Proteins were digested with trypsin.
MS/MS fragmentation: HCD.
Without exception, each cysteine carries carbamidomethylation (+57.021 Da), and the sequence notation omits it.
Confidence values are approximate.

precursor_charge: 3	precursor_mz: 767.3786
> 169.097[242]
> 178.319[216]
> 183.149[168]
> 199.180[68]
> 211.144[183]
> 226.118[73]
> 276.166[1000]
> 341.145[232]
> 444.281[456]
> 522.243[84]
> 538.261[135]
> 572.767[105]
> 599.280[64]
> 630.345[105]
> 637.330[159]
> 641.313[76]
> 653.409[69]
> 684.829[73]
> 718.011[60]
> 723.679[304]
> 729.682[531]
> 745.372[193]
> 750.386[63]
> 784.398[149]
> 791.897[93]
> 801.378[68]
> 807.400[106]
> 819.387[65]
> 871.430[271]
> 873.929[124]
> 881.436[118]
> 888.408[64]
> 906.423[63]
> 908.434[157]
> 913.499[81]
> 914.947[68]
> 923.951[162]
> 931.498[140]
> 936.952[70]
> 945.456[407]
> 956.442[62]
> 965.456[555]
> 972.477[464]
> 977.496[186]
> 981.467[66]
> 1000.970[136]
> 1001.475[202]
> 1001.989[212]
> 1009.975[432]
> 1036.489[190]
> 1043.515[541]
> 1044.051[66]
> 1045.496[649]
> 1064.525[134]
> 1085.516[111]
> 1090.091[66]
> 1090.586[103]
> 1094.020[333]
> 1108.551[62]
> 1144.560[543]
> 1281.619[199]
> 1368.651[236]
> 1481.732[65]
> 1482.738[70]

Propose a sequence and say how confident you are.
IPAGDTYTLSHTATSFVFDTR
Certainty: 99%

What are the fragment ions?
internal PA at 169.097, a2 at 183.149, b2 at 211.144, internal PAG at 226.118, y2 at 276.166, internal PAGD at 341.145, y4 at 538.261, y5 at 637.330, y11++ at 641.313, y12++ at 684.829, y20+++ at 729.682, y6 at 784.398, y14++ at 791.897, b8-H2O at 801.378, b8 at 819.387, y7 at 871.430, y16-H2O++ at 914.947, y16++ at 923.951, y8 at 972.477, y17++ at 981.467, y18-H2O++ at 1000.970, y18-H2O++ iso1 at 1001.475, y18++ at 1009.975, y19-H2O++ at 1036.489, y9 at 1043.515, y19++ at 1045.496, y20-NH3++ at 1085.516, y20++ at 1094.020, y10 at 1144.560, y11 at 1281.619, y12 at 1368.651, y13 at 1481.732, y13 iso1 at 1482.738
Another precursor seems to contribute: RKPASIYDYKFEDFEIVGYDADPSIK/4 at m/z 767.38, with y4 at 444.281, y6 at 630.345, b6 at 653.409, y7 at 745.372, y8 at 908.434, b8 at 931.498, y9 at 965.456, y10 at 1064.525